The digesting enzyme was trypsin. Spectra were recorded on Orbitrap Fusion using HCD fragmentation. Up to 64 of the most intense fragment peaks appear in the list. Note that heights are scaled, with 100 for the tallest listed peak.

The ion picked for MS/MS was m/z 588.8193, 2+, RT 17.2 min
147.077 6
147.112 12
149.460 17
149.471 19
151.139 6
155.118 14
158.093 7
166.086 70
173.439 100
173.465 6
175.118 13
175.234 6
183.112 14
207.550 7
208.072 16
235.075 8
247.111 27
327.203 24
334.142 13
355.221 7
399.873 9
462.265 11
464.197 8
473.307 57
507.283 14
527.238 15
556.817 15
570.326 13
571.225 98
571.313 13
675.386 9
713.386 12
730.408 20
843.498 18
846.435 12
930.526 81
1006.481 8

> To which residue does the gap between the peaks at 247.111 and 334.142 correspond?
Difference 87.031, in line with serine (S) (residue mass 87.032).

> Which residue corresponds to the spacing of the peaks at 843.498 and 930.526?
The gap is 87.028, which matches serine (S), residue mass 87.032.

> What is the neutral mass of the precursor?
The value is 1175.624 Da, the product of (m/z − 1.00728) and 2.

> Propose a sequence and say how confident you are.
VM(ox)SLQEPTKK
Est. probability: 0.99
Lower-ranked matches: -

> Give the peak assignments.
y1	147.112
b2-CH4SO	183.112
b2	247.111
internal-PTK	327.203
b3	334.142
y4	473.307
prec-CH4SO++	556.817
y6-NH3	713.386
y6	730.408
y7	843.498
y8	930.526

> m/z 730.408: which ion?
The ion y6 accounts for m/z 730.408: the last 6 residues (QEPTKK), charge 1+.

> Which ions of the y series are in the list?
y1, y4, y6, y7 and y8.

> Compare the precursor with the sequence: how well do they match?
+1.7 ppm, based on a calculated m/z of 588.8183.

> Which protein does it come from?
Tryptophan--tRNA ligase (trpS, Q182U4), residues 187 to 196.